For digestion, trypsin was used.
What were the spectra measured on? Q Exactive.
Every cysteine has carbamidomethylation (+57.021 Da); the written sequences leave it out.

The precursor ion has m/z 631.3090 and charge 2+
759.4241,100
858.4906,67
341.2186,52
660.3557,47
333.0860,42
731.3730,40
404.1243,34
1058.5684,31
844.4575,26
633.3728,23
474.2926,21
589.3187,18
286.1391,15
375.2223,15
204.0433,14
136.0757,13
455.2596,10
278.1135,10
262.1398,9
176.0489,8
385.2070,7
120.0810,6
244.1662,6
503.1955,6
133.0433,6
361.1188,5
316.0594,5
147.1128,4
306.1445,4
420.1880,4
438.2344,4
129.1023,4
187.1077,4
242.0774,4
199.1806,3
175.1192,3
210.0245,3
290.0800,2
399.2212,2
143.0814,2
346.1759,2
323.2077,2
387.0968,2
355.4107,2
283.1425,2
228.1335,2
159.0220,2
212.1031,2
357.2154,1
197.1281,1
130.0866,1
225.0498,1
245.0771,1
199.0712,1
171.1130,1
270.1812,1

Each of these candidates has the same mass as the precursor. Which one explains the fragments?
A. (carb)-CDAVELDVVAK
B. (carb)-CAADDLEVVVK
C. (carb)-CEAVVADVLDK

Option C, (carb)-CEAVVADVLDK. The number of matched b and y ions is 3 for A, 3 for B and 13 for C.

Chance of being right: 90%
Fragment ions: 147.11 y1 +K | 262.14 y2 +D | 375.22 y3 +L | 474.29 y4 +V | 589.32 y5 +D | 660.36 y6 +A | 759.42 y7 +V | 858.49 y8 +V | 1058.57 y10 +EA | 204.04 b1 +(carb)-C | 333.09 b2 +E | 404.12 b3 +A | 503.20 b4 +V | 129.10 y1-H2O | 130.09 y1-NH3 | 357.22 y3-H2O | 176.05 a1 | 171.11 int(AV) | 270.18 int(AVV) | 286.14 int(VAD) | 341.22 int(AVVA) | 385.21 int(VVAD) | 399.22 int(EAVV) | 133.04 imm(C(cam))